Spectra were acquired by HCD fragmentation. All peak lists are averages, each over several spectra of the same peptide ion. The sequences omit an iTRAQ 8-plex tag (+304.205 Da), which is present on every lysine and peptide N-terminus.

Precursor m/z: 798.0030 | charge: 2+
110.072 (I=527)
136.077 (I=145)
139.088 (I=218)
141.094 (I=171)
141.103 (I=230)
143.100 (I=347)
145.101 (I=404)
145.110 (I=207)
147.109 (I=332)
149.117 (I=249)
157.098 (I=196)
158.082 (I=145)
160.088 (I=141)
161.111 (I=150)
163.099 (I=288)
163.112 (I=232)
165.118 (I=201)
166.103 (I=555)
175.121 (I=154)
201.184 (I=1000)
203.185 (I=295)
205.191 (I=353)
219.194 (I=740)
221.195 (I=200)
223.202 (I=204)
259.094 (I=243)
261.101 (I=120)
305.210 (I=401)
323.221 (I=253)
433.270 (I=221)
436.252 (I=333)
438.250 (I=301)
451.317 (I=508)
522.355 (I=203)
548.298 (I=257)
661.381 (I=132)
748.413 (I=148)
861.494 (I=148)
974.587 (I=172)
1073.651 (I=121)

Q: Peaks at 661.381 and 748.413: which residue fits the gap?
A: Spacing 87.032 -> serine (S), residue mass 87.032.

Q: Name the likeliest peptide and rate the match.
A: QDLSLLVAK, probability 99%

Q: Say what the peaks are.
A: [(305.210, "whole tag"), (433.270, "b1"), (451.317, "y1"), (522.355, "y2"), (548.298, "b2"), (661.381, "b3"), (748.413, "b4"), (861.494, "b5"), (974.587, "b6"), (1073.651, "b7")]